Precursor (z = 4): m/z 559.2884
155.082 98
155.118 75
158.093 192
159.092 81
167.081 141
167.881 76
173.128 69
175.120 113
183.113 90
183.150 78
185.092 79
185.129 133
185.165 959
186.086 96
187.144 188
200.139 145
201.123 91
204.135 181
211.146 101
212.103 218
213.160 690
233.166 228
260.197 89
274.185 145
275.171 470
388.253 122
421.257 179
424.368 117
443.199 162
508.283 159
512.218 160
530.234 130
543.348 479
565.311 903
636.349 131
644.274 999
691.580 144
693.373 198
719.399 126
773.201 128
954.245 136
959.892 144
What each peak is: y2 = 204.135, y3 = 275.171, y4 = 388.253, b3 = 443.199, b4-H2O = 512.218, b4 = 530.234, b5 = 644.274
Shortlist:
- [+57.0215]-RNDSNPNIADRFELFIAGK (prob. 40%)
- none of these (prob. 60%)
Neutral mass: 2233.124 Da

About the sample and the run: Sample conditions: organism: Helicobacter pylori. Protease: trypsin.